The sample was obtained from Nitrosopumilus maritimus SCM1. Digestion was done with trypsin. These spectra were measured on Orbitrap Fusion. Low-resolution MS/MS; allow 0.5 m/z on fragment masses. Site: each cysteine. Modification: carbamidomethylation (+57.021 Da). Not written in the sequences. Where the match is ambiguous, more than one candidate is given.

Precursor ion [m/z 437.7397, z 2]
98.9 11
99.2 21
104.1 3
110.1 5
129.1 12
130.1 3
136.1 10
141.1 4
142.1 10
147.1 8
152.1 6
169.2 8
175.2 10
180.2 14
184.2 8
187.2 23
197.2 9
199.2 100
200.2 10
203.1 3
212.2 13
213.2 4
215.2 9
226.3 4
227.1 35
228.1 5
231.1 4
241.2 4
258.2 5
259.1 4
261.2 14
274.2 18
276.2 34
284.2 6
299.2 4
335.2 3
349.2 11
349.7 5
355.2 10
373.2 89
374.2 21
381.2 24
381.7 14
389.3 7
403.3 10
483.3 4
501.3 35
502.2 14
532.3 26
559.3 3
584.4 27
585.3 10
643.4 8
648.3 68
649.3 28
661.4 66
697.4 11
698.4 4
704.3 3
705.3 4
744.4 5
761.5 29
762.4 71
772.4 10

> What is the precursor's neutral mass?
Taking the proton mass 1.00728 off the m/z and then multiplying by 2 gives 873.465 Da.

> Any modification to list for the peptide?
The answer is yes: oxidation on M3.

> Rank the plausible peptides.
IIM(ox)KPEGA - 0.99

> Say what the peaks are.
y2-H2O 129.1
y2 147.1
a2 199.2
b2 227.1
y3-H2O 258.2
y3 276.2
y4-H2O 355.2
y4 373.2
b3 374.2
y7(2+) 381.2
y5-H2O 483.3
y5 501.3
y6 648.3
y6 M+1 649.3
y7-NH3 744.4
y7 761.5

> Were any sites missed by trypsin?
Count: 0.

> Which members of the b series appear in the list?
b2 and b3.